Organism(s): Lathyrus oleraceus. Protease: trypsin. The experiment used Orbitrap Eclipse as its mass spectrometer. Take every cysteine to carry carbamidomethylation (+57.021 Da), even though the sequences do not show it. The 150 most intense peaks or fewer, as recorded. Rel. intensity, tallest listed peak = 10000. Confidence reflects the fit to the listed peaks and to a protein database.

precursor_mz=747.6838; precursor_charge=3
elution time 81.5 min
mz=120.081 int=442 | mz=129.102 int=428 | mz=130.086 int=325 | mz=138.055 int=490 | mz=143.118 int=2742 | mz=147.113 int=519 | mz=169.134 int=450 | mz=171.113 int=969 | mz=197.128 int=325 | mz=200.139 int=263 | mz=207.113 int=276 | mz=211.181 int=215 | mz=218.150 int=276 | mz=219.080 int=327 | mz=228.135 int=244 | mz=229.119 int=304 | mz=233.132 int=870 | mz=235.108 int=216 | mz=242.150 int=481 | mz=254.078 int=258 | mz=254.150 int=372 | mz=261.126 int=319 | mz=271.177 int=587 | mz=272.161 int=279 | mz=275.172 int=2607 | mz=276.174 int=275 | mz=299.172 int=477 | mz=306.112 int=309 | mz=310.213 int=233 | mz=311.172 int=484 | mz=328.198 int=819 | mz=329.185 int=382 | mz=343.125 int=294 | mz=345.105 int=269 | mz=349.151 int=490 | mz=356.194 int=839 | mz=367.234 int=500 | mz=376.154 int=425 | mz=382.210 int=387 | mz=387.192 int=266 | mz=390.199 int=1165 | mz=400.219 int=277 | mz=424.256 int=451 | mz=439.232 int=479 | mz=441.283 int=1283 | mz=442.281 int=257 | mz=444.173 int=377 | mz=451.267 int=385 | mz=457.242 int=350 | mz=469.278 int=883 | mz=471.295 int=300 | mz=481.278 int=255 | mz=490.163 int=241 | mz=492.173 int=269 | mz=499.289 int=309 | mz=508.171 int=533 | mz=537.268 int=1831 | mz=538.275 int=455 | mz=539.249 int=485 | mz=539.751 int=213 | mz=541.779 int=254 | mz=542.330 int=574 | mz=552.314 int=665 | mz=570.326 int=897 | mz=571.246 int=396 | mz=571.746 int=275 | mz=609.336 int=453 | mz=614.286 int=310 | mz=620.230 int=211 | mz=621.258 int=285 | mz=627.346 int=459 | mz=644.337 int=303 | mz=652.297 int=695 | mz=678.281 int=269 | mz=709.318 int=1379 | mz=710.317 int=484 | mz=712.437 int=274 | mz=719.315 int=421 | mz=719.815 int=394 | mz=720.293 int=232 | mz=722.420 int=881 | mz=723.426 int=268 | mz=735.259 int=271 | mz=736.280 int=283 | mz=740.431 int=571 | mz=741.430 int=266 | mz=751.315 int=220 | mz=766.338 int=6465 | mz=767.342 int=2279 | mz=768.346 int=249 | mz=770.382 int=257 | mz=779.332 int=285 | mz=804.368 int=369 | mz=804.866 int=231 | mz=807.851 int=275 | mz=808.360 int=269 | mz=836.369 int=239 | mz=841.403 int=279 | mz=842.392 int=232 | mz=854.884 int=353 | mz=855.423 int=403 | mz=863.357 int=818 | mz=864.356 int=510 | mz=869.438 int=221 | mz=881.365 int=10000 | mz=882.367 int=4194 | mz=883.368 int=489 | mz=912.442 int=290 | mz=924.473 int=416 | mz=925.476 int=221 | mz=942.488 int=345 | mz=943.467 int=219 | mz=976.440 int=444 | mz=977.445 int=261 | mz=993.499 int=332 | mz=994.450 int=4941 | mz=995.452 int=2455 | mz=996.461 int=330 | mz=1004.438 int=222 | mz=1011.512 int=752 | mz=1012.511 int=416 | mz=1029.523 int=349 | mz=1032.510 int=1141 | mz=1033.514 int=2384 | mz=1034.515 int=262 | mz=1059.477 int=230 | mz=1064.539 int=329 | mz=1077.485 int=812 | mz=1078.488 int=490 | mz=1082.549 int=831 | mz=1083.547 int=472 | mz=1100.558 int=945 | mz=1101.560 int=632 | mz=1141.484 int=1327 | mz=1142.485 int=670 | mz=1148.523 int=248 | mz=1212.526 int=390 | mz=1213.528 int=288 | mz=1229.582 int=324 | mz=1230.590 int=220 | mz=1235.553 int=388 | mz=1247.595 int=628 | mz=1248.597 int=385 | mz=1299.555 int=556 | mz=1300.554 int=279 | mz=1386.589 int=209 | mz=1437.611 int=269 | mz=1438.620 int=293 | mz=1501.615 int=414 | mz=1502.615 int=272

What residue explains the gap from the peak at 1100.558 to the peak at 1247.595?
The match is methionine (M) with oxidation: gap 147.037, residue mass 147.035.

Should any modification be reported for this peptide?
Yes, deamidation on N10 and oxidation on M14.

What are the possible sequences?
GLAGGLTGLN[Deamidated]SSAM[Oxidation]IDGGDFDGAK
Estimated confidence: 95%
Lower-ranked matches: none in contention

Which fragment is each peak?
881.365 [y9], 766.338 [y8], 994.450 [y10], 882.367 [y9 isotope], 143.118 [a2], 275.172 [y3], 995.452 [y10 isotope], 767.342 [y8 isotope], 537.268 [y5], 709.318 [y7], 1141.484 [y11], 441.283 [a6], 390.199 [y4], 171.113 [b2], 1100.558 [b13], 570.326 [b7], 469.278 [b6], 722.420 [b9-H2O], 233.132 [internal M[Oxidation]I-CO], 356.194 [b5], 1082.549 [b13-H2O], 328.198 [a5], 863.357 [y9-H2O], 1077.485 [y11-CH4SO], 1011.512 [b12-H2O], 652.297 [y6], 1142.485 [y11 isotope], 552.314 [b7-H2O], 1101.560 [b13 isotope], 1247.595 [b14], 271.177 [a4], 542.330 [a7], 740.431 [b9], 1299.555 [y13], 147.113 [y1], 864.356 [y9-H2O isotope], 1078.488 [y11-CH4SO isotope], 883.368 [y9 2nd isotope], 539.249 [y11-CH4SO 2+], 710.317 [y7 isotope], 242.150 [b3], 299.172 [b4], 1083.547 [b13-H2O isotope], 627.346 [b8], 538.275 [y5 isotope], 609.336 [b8-H2O], 976.440 [y10-H2O], 120.081 [Imm-F], 129.102 [y1-H2O], 376.154 [internal M[Oxidation]ID], 719.315 [y15-CH4SO 2+], 924.473 [b11-H2O], 1012.511 [b12-H2O isotope], 1501.615 [y15], 571.246 [y11 2+], 719.815 [y15-CH4SO 2+ isotope], 1212.526 [y12], 1235.553 [y13-CH4SO], 451.267 [b6-H2O], 1248.597 [b14 isotope], 329.185 [internal GGLT], 254.150 [internal GLT-H2O], 804.368 [y17-CH4SO 2+], 1029.523 [b12], 942.488 [b11], 996.461 [y10 2nd isotope], 219.080 [internal AM[Oxidation]], 130.086 [y1-NH3], 1229.582 [b14-H2O], 261.126 [internal M[Oxidation]I], 306.112 [internal SAM[Oxidation]], 229.119 [internal LN[Deamidated]], 1438.620 [y15-CH4SO isotope], 1213.528 [y12 isotope], 272.161 [internal GLT], 1300.554 [y13 isotope], 218.150 [y2], 807.851 [y16 2+], 571.746 [y11 2+ isotope], 276.174 [y3 isotope], 712.437 [a9], 1502.615 [y15 isotope], 1437.611 [y15-CH4SO], 345.105 [internal DGGD], 723.426 [b9-H2O isotope], 741.430 [b9 isotope], 200.139 [y2-H2O], 977.445 [y10-H2O isotope], 768.346 [y8 2nd isotope], 1148.523 [y12-CH4SO], 228.135 [internal GGL], 836.369 [y17 2+], 804.866 [y17-CH4SO 2+ isotope], 925.476 [b11-H2O isotope], 751.315 [y15 2+], 1230.590 [b14-H2O isotope], 539.751 [y11-CH4SO 2+ isotope], 1386.589 [y14]

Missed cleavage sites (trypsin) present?
None present.

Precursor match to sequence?
Referenced to the computed m/z of 747.6828, the error is +1.3 ppm.

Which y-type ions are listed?
y1, y2, y3, y4, y5, y6, y7, y8, y9, y10, y11, y12, y13, y14, y15, y16 and y17.

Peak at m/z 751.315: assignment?
That's y15 2+ at m/z 751.315, in other words the last 15 residues (NSSAMIDGGDFDGAK), charge 2+.